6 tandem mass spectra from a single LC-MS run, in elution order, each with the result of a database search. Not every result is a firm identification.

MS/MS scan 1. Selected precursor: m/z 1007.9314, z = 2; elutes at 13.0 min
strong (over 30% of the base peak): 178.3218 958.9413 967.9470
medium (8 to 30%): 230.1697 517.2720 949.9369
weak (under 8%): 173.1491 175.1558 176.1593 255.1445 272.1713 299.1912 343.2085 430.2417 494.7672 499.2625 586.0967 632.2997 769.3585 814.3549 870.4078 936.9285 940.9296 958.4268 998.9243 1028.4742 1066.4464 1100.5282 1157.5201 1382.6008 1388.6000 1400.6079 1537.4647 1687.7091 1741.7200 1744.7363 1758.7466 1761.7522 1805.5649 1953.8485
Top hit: [TMT6plex]-S[Phospho]TESGSESATHDSSAPR, 90%; or [TMT6plex]-ST[Phospho]ESGSESATHDSSAPR, 10%
Too few site-determining ions to place the modification firmly.
Modified residues: a TMT 6/10/11-plex tag on the N-terminus and phosphorylation on S1
Monoisotopic mass: 2013.8480 Da
Bond coverage: 10 of 16
Protein: Small ribosomal subunit protein bS1m (Mrps28, Q9CY16)
Organism: Mus musculus
Order not fixed by the main ion series: S1-E3, S4-S6, S8-A9, P16-R17
Matched peaks for the first candidate: [(230.1697, "whole tag"), (255.1445, "y2-NH3"), (272.1713, "y2"), (343.2085, "y3"), (430.2417, "y4"), (499.2625, "y5-H2O"), (517.2720, "y5"), (632.2997, "y6"), (769.3585, "y7"), (870.4078, "y8"), (958.9413, "p-H3PO4++"), (998.9243, "p-H2O++"), (1028.4742, "y10"), (1157.5201, "y11"), (1388.6000, "y14"), (1400.6079, "b12-H3PO4")]

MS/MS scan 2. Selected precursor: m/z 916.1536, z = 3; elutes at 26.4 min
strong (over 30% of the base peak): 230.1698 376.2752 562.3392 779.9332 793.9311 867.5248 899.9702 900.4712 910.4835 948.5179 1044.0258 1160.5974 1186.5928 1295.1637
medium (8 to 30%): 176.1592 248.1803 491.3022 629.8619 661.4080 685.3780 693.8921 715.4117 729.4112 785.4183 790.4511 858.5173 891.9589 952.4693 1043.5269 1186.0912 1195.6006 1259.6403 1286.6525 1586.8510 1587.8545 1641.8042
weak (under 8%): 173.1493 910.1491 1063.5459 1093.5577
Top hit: [TMT6plex]-Q[Deamidated]K[TMT6plex]QREEQAEPDGTEVADK[TMT6plex], 65%; or [TMT6plex]-QK[TMT6plex]Q[Deamidated]REEQAEPDGTEVADK[TMT6plex], 30%
Too few site-determining ions to place the modification firmly.
Matched peaks for the first candidate: [(230.1698, "whole tag"), (376.2752, "y1"), (491.3022, "y2"), (562.3392, "y3"), (629.8619, "b6++"), (661.4080, "y4"), (685.3780, "b7-NH3++"), (693.8921, "b7++"), (729.4112, "b8++"), (785.4183, "b9-NH3++"), (790.4511, "y5"), (793.9311, "b9++"), (899.9702, "b11++"), (900.4712, "b11++ isotope"), (910.1491, "p-H2O+++"), (910.4835, "p-NH3+++"), (948.5179, "y7"), (1043.5269, "b14++"), (1063.5459, "y8"), (1160.5974, "y9"), (1186.0912, "b17++"), (1186.5928, "b17++ isotope"), (1586.8510, "b9"), (1587.8545, "b9 isotope")]

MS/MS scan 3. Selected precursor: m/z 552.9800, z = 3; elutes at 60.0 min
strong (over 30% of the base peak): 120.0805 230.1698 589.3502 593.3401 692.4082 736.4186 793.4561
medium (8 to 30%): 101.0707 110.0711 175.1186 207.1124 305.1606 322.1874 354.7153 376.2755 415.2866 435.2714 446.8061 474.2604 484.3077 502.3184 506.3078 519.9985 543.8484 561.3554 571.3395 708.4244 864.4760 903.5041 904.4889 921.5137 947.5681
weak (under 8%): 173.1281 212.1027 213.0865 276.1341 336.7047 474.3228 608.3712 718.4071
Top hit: K[TMT6plex]GSSFQTVSALFR, 98%
Modified residues: a TMT 6/10/11-plex tag on K1
Monoisotopic mass: 1655.9198 Da
Bond coverage: 11 of 12
Order not fixed by the main ion series: K1-G2
Matched peaks: [(101.0707, "imm(Q)"), (120.0805, "imm(F)"), (175.1186, "y1"), (230.1698, "whole tag"), (276.1341, "int FQ"), (305.1606, "y2-NH3"), (322.1874, "y2"), (415.2866, "b2"), (435.2714, "y3"), (474.2604, "b7-H2O++"), (474.3228, "a3"), (484.3077, "b3-H2O"), (502.3184, "b3"), (506.3078, "y4"), (561.3554, "a4"), (571.3395, "b4-H2O"), (589.3502, "b4"), (593.3401, "y5"), (692.4082, "y6"), (708.4244, "a5"), (718.4071, "b5-H2O"), (736.4186, "b5"), (793.4561, "y7"), (864.4760, "b6"), (903.5041, "y8-H2O"), (904.4889, "y8-NH3"), (921.5137, "y8")]

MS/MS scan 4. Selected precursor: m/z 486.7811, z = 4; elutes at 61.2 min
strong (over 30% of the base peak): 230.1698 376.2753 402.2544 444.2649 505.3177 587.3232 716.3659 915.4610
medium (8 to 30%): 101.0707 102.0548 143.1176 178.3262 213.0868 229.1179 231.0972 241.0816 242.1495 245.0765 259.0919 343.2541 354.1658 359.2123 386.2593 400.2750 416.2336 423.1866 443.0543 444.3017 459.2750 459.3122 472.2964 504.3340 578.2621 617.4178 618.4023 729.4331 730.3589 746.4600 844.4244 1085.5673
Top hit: [TMT6plex]-IEDEQAIGIQLQ[Deamidated]K[TMT6plex], 95%
Modified residues: a TMT 6/10/11-plex tag on the N-terminus, deamidation on Q12 and a TMT 6/10/11-plex tag on K13
Monoisotopic mass: 1943.0981 Da
Bond coverage: 11 of 12
Protein: Myosin-2 (Myh2, G3UW82)
Organism: Mus musculus
Order not fixed by the main ion series: I7-G8
Matched peaks: [(101.0707, "imm(Q)"), (102.0548, "imm(E)"), (230.1698, "whole tag"), (242.1495, "int IQ"), (245.0765, "int ED"), (343.2541, "b1"), (376.2753, "y1"), (444.3017, "a2"), (472.2964, "b2"), (505.3177, "y2"), (587.3232, "b3"), (618.4023, "y3"), (716.3659, "b4"), (729.4331, "y4-NH3"), (746.4600, "y4"), (844.4244, "b5"), (915.4610, "b6"), (1085.5673, "b8")]

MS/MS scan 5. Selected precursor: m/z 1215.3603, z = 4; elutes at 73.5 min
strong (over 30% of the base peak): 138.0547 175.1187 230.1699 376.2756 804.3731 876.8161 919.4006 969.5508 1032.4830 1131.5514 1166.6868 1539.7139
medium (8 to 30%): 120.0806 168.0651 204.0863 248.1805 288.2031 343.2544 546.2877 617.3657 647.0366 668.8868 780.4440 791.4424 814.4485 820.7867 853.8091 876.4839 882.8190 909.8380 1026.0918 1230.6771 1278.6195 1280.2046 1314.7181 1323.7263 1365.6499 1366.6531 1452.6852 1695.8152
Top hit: unknown

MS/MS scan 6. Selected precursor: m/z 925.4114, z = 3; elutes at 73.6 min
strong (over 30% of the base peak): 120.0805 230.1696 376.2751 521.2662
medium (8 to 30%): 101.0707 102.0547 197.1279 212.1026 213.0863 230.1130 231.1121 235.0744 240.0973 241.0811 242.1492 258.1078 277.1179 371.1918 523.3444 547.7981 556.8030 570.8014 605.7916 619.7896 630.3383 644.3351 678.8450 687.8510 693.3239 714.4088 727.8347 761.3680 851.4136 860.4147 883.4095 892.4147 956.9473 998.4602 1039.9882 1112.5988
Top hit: [TMT6plex]-RAGAEGSS[Phospho]NVFSM[Oxidation]FDQTQIQEF, 50%; or [TMT6plex]-RAGAEGS[Phospho]SNVFSM[Oxidation]FDQTQIQEF, 40%
Too few site-determining ions to place the modification firmly.
Protein: Myosin regulatory light chain 11 (Myl11, P97457)
Organism: Mus musculus
Matched peaks for the first candidate: [(101.0707, "imm(Q)"), (102.0547, "imm(E)"), (120.0805, "imm(F)"), (212.1026, "int QT-H2O"), (230.1130, "int QT"), (230.1696, "whole tag"), (235.0744, "int SM[Oxidation]"), (240.0973, "int QE-H2O"), (242.1492, "int QI"), (258.1078, "int QE"), (277.1179, "y2-H2O"), (371.1918, "int IQE"), (521.2662, "b9-H3PO4++"), (570.8014, "b10-H3PO4++"), (619.7896, "b10++"), (644.3351, "b11-H3PO4++"), (687.8510, "b12-H3PO4++"), (693.3239, "b11++"), (714.4088, "b5"), (727.8347, "b12-H2O++"), (761.3680, "b13-H3PO4++"), (892.4147, "b15-H3PO4++")]

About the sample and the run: The sample comes from Mus musculus. Sample details: strain: C57BL/6J; material: quadriceps muscle; extract: TiO2 phosphopeptide enrichment (acetyl-lysine flow-through); sex: female; mixed groups: young, aged, aged + Corylin, pooled reference. Digest: trypsin. Spectra were acquired on Orbitrap Fusion Lumos.